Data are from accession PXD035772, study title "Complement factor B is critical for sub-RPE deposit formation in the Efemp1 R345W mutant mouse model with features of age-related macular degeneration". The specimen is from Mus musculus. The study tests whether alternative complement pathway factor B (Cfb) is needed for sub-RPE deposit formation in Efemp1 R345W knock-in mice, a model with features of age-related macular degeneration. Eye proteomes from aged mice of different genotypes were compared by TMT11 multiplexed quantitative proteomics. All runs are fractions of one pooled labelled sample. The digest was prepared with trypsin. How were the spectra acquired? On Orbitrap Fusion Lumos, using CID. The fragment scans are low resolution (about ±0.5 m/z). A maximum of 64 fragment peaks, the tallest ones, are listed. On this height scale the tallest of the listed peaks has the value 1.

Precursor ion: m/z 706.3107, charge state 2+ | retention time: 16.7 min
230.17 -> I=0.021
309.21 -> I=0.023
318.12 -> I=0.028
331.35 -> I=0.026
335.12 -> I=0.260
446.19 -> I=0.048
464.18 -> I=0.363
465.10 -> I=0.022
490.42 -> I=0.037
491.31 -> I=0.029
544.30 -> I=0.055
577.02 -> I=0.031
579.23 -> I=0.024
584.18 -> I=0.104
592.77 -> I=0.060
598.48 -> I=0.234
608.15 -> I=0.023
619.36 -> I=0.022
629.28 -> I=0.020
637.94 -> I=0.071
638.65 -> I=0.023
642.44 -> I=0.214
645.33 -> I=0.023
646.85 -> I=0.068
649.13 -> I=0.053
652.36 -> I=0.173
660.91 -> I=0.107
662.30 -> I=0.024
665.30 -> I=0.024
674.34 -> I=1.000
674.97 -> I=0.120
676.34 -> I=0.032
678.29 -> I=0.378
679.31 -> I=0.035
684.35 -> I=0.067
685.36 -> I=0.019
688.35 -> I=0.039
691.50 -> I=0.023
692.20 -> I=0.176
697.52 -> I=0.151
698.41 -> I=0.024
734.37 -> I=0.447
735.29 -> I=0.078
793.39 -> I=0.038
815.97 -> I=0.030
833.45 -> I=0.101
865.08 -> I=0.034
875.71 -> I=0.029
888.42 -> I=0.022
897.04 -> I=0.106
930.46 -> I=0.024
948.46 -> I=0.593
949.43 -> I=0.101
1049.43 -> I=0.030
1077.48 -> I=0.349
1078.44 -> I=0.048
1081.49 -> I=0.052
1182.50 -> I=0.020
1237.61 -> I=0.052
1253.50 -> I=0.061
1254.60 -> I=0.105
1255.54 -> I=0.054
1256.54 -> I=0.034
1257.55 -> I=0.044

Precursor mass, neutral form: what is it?
1410.607 Da, found by subtracting 1.00728 from the m/z and multiplying the difference by 2.

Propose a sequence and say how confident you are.
(tmt)-TC(cam)QDVDEC(cam)R 0.99

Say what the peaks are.
318.12 [y2-NH3], 331.35 [b1], 335.12 [y2], 446.19 [y3-H2O], 464.18 [y3], 465.10 [y3 13C], 579.23 [y4], 619.36 [b3], 678.29 [y5], 679.31 [y5 13C], 697.52 [precursor-H2O(2+)], 734.37 [b4], 735.29 [b4 13C], 793.39 [y6], 833.45 [b5], 930.46 [b6-H2O], 948.46 [b6], 949.43 [b6 13C], 1077.48 [b7], 1078.44 [b7 13C], 1081.49 [y8], 1237.61 [b8]